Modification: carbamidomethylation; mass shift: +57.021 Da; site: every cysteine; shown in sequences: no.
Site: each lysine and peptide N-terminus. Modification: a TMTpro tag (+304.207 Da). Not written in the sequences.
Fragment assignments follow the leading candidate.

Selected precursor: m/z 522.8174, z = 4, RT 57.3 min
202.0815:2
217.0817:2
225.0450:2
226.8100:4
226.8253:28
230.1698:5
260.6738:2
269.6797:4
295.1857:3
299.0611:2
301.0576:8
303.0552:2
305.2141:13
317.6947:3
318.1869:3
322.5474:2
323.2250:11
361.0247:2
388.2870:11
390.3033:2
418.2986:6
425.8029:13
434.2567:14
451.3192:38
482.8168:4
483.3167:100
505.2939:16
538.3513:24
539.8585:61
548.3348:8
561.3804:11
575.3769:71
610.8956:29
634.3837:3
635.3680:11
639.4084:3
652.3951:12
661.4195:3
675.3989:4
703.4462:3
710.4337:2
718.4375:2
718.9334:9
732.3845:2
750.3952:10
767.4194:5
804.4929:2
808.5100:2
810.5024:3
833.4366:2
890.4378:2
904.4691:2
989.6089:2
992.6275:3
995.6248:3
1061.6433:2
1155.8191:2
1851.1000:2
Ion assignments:
451.3192	y1
538.3513	y2
269.6797	y2(2+)
652.3951	y3
767.4194	y4
418.2986	b1
425.8029	b2(2+)
483.3167	b3(2+)
539.8585	b4(2+)
575.3769	b5(2+)
610.8956	b6(2+)
661.4195	b7(2+)
718.9334	b8(2+)
260.6738	y2-H2O(2+)
634.3837	y3-H2O
635.3680	y3-NH3
317.6947	y3-H2O(2+)
318.1869	y3-NH3(2+)
750.3952	y4-NH3
390.3033	a1
202.0815	internal-NS
217.0817	internal-TD
548.3348	internal-KD
305.2141	whole tag
Best match: IKDLAATDNSK, 99%
Matched intensity: 72%; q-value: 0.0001; Protein's organism: Bdellovibrio bacteriovorus; Order taken from the database: none

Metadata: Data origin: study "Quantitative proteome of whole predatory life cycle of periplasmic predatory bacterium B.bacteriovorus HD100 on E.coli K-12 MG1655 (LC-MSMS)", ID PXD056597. Material from Bdellovibrio bacteriovorus HD100 was analysed. Conditions of this sample: strain: HD100 and K-12 MG1655; material: cell pellet; genotype: wild type; medium: Ca/HEPES buffer. Proteins were digested with trypsin. Note that the instrument was Orbitrap Fusion Lumos.